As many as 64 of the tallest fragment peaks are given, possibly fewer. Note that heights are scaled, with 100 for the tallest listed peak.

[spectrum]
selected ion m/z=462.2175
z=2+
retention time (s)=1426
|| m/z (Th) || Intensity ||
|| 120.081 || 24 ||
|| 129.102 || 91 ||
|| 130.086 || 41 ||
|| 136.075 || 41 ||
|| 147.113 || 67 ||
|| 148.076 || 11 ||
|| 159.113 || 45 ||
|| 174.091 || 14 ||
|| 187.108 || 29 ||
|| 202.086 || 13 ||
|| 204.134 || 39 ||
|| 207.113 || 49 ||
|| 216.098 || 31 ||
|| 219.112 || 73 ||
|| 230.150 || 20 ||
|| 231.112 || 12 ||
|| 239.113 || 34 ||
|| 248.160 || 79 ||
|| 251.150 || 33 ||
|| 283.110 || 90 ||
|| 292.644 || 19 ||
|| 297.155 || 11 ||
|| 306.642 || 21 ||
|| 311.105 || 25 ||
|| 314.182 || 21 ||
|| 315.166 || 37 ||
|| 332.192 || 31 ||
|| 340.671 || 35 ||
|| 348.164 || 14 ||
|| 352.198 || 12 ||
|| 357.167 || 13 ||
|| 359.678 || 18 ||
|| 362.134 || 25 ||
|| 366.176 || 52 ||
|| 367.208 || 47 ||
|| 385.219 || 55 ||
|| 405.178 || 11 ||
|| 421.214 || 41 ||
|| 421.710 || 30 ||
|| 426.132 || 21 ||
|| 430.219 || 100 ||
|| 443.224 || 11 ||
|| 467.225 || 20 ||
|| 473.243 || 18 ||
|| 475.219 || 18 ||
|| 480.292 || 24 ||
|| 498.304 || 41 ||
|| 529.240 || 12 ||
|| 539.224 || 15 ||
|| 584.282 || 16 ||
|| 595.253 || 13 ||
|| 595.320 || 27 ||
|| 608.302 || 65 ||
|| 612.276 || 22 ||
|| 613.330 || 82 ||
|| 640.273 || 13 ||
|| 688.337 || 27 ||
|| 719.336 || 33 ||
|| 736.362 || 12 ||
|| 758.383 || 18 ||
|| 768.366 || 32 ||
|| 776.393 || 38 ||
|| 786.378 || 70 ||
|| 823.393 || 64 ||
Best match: M(+15.99)YDIHTK (confidence 0.99)
Modified residues: oxidation on M1 | Calculated mass: 922.4219 Da | Precursor mass error: -1.5 ppm | Cleavages seen: 6 of 6 | Protein match: Large ribosomal subunit protein uL23 N-terminal domain-containing protein (AXG93_773s1900, A0A176WA95) | Location: 118-124 | Protein's organism: Marchantia polymorpha | Residues the ladder does not order: none
Identified fragments:
y1 +K	147.113
y2 +T	248.160
y3 +H	385.219
y4 +I	498.304
y5 +D	613.330
y6 +Y	776.393
b2 +M(+15.99)Y	311.105
b3 +D	426.132
y1-H2O	129.102
y1-NH3	130.086
y2-H2O	230.150
y3-H2O	367.208
y4-H2O	480.292
y5-H2O	595.320
y6-H2O	758.383
b3-CH4SO	362.134
b4-CH4SO	475.219
b5-CH4SO	612.276
a2	283.110
parent-CH4SO++	430.219
IHT internal	352.198
DIH internal	366.176
DIHT internal	467.225
YDIH internal	529.240
imm Y	136.075
Probably mixed in: VSQFEQGK/2 at m/z 461.74, with b2 187.108, y2 204.134, b3 315.166, y3 332.192, y5 608.302, b6 719.336, y6 736.362, y7 823.393

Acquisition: The material is from Marchantia polymorpha. The digesting enzyme was trypsin. Fragmentation: HCD; instrument: Orbitrap Exploris 480.